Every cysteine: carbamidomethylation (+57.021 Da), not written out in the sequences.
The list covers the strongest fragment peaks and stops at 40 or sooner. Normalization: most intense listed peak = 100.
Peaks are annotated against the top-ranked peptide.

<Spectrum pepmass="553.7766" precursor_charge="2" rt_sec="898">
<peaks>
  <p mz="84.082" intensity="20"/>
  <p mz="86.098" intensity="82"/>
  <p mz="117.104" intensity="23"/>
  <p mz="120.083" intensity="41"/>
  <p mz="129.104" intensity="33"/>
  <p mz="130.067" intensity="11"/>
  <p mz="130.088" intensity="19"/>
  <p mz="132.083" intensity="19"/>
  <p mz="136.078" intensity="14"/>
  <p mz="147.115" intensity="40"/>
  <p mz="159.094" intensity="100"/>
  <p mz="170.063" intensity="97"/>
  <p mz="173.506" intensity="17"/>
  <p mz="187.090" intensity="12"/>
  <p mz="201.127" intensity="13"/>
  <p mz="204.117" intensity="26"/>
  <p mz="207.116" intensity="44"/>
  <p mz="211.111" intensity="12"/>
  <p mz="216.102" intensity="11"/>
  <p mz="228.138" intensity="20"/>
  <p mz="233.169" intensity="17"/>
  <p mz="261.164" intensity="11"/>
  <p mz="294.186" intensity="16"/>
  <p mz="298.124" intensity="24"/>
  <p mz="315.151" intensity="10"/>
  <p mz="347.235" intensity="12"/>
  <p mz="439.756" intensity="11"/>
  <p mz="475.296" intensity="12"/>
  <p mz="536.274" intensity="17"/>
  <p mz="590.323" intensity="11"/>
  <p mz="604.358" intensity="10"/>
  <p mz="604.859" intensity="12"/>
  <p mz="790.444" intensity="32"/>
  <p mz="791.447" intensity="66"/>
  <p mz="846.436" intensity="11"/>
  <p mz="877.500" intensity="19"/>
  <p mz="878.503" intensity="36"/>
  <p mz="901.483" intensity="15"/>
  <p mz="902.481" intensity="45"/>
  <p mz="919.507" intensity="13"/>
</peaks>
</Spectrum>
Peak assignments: 147.115 -> y1 +K | 347.235 -> y3 +TV | 130.088 -> y1-NH3 | 211.111 -> b2-H2O | 201.127 -> a2 | 84.082 -> immonium K-NH3 | 86.098 -> immonium L/I | 159.094 -> immonium W
First choice: LDDWETTVK 0.90
Explained intensity: 28% | Bond coverage: 2 of 8 | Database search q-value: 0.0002 | Source protein: Homocysteine S-methyltransferase 1 (MHT1, Q12525) | Taxon: Saccharomyces cerevisiae

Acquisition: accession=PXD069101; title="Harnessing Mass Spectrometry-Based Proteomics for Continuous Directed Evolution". The sample was sourced from Saccharomyces cerevisiae. The sample: method: nano C18 LC, Orbitrap Fusion DDA, label-free. Digestion enzyme: trypsin. Ion dissociation was performed by HCD.